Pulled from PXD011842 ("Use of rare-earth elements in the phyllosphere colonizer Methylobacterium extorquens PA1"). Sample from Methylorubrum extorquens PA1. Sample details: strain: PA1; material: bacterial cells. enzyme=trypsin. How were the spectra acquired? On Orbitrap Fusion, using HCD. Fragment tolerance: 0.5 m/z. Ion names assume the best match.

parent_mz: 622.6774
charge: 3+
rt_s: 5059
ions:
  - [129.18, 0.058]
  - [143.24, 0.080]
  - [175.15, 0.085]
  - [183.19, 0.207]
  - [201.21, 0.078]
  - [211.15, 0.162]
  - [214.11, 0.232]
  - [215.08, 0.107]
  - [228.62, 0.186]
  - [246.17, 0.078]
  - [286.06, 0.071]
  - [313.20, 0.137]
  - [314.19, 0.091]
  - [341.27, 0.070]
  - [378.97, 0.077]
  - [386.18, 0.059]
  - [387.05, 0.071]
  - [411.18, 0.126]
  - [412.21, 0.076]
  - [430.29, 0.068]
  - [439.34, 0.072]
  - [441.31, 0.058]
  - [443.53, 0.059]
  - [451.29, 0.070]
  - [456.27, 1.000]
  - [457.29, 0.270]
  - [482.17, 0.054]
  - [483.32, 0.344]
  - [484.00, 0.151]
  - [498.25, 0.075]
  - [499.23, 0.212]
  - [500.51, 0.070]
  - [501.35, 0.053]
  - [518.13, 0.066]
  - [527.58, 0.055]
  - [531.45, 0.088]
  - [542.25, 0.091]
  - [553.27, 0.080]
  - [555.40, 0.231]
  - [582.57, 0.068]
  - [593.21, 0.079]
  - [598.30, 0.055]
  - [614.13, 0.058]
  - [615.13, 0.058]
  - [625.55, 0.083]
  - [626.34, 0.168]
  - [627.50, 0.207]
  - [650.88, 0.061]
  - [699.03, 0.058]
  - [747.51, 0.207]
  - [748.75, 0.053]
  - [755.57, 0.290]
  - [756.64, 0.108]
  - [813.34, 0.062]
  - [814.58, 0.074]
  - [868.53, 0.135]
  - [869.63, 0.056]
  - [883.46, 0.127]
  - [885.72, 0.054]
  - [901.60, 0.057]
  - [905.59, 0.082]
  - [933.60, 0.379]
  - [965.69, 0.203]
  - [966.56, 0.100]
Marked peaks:
* 456.27 = y4
* 483.32 = y9++
* 755.57 = y7
* 457.29 = y4 iso1
* 555.40 = y5
* 499.23 = b5
* 965.69 = y9
* 228.62 = y4++
* 626.34 = y6
* 868.53 = y8
* 883.46 = b9-H2O
* 756.64 = y7 iso1
* 966.56 = y9 iso1
* 175.15 = y1
* 246.17 = y2
* 439.34 = y4-NH3
* 451.29 = b9++
* 341.27 = y3-H2O
* 813.34 = b8-NH3
* 386.18 = b4
* 598.30 = b6
Top hit: AGQELVMTAPLEAVPLAR 0.99
Modifications: none
Formula: C82H140N22O25S
Monoisotopic mass: 1865.0081 Da
Matched intensity: 48%
Backbone bonds with an ion: 11 of 17
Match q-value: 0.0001
Observed mass: 1865.010 Da
Residues the ladder does not order: A1-E4, M7-A9, P15-L16